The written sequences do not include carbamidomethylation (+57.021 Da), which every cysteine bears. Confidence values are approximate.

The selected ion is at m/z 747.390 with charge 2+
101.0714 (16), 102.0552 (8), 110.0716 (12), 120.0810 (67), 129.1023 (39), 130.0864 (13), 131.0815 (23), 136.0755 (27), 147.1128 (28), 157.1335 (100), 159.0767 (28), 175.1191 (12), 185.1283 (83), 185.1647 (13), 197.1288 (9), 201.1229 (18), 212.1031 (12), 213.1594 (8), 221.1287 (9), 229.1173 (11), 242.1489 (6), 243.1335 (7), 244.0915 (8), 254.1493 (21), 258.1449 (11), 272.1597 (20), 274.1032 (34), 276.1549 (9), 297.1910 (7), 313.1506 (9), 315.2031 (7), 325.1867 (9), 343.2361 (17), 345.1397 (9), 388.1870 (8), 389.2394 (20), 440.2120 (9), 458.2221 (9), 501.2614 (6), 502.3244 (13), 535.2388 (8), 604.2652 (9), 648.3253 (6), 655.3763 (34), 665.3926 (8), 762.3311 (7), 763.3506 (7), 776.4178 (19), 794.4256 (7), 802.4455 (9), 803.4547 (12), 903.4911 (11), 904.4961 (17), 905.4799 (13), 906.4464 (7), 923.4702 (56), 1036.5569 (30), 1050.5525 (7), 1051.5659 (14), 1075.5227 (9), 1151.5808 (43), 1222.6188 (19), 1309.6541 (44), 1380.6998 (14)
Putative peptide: LASADIET(fo)YLLEK
Conf.: 90%
PTMs: formylation on T8 | Monoisotopic mass: 1492.7661 Da | Bonds covered: 12 of 12 | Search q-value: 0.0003 | Observed mass: 1492.765 Da | Residues the ladder does not order: none
Assignments: [(102.0552, "immonium E"), (129.1023, "y1-H2O"), (130.0864, "y1-NH3"), (131.0815, "internal AS-CO"), (136.0755, "immonium Y"), (147.1128, "y1"), (157.1335, "a2"), (159.0767, "internal AS"), (185.1283, "b2"), (201.1229, "internal DI-CO"), (229.1173, "internal DI"), (243.1335, "internal IE"), (254.1493, "b3-H2O"), (258.1449, "y2-H2O"), (272.1597, "b3"), (274.1032, "internal SAD"), (276.1549, "y2"), (325.1867, "b4-H2O"), (345.1397, "internal ASAD"), (389.2394, "y3"), (440.2120, "b5-H2O"), (458.2221, "b5"), (502.3244, "y4"), (535.2388, "internal IET(fo)Y"), (665.3926, "y5"), (776.4178, "y6-H2O"), (794.4256, "y6"), (906.4464, "y7-NH3"), (923.4702, "y7"), (1036.5569, "y8"), (1151.5808, "y9"), (1222.6188, "y10"), (1309.6541, "y11"), (1380.6998, "y12")]

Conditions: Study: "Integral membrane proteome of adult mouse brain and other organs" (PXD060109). Sample source (organism): Mus musculus. Membrane preparations extracted with 100 mM Na2CO3 pH 11, pellets solubilized in ComplexioLyte91, short SDS-PAGE, in-gel tryptic digestion; nanoLC C18 reversed-phase, LTQ Orbitrap XL (also Q Exactive HF-X), label-free quantification. Recorded for this sample: genotype: wild type; material: skeletal muscle; extract: integral membrane fraction (carbonate-extracted); time: adult. Peptides were produced with trypsin as the protease.